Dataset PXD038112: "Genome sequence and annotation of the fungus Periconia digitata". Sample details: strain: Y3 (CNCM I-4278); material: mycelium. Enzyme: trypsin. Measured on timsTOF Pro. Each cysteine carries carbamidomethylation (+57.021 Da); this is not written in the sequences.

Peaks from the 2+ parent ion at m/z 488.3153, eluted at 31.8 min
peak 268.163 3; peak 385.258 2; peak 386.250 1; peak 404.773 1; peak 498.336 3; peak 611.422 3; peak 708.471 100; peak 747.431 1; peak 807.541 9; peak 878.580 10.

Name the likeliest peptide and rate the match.
PAVPLIPIR (99%)

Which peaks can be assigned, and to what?
708.47: y6
878.58: y8
807.54: y7
611.42: y5
498.34: y4
268.16: b3
385.26: y3

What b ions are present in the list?
b3.